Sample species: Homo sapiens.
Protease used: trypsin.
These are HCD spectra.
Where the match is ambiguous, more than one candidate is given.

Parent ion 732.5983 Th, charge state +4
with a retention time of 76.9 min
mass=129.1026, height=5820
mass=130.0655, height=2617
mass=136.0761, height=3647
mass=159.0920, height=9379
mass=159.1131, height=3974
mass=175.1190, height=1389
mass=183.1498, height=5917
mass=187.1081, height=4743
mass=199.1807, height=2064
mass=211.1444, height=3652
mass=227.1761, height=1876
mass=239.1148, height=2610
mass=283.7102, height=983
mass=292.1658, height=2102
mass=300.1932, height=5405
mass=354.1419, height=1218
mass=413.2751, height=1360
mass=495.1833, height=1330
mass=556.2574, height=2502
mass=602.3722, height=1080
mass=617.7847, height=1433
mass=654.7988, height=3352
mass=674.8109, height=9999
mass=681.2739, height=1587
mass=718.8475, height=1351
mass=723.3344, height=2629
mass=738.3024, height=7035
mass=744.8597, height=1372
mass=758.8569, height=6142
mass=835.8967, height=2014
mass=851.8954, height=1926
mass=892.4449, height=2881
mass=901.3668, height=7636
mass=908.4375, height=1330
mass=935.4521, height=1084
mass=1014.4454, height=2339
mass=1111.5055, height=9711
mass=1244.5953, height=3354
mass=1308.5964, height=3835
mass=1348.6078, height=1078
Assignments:
175.1190,y(1)
495.1833,y(3)
681.2739,y(5)
738.3024,y(6)
901.3668,y(7)
1014.4454,y(8)
1111.5055,y(9)
556.2574,y(9)^2
239.1148,b(2)
354.1419,b(3)
617.7847,b(11)^2
1348.6078,b(12)
674.8109,b(12)^2
723.3344,b(13)^2
758.8569,b(14)^2
851.8954,b(15)^2
908.4375,b(16)^2
159.1131,internal SV-28
183.1498,internal LP-28
187.1081,internal SV
211.1444,internal LP
136.0761,imm. Y
159.0920,imm. W
Best hit: THDLTLASHEENPAWLPLYGSVC(+57.02)C(+57.02)R selected as M+1
Probability correct: 0.90
PTMs: carbamidomethylation on C23 and carbamidomethylation on C24; Calculated mass: 2925.3538 Da; Matched intensity: 69%; Cleavages seen: 14 of 24; Residues the ladder does not order: T1-H2, L4-E11, S21-V22